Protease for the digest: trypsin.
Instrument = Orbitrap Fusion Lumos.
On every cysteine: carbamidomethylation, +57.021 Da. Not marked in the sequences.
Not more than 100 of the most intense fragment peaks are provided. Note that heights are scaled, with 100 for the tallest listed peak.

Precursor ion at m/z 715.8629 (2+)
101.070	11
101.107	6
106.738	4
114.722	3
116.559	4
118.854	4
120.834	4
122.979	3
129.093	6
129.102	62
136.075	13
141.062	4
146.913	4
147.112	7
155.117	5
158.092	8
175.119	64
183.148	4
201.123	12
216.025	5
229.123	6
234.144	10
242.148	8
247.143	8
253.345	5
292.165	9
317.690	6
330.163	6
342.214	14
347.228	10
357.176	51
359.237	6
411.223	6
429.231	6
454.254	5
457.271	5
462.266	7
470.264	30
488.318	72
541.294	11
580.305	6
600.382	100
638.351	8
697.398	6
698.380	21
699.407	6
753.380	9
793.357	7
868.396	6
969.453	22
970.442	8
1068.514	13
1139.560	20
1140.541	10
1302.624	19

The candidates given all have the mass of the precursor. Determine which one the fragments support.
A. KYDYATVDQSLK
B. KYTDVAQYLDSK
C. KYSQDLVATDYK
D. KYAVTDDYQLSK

KYAVTDDYQLSK, choice D. b and y ions that find a matching peak: 5 for A, 7 for B, 4 for C and 12 for D.

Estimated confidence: 99%
Labelled peaks:
101.07  immonium Q
101.11  a1
129.10  y1-H2O
136.08  immonium Y
147.11  y1
234.14  y2
292.17  b2
347.23  y3
457.27  y4-H2O
462.27  b4
638.35  y5
753.38  y6
868.40  y7
969.45  y8
1068.51  y9
1139.56  y10
1302.62  y11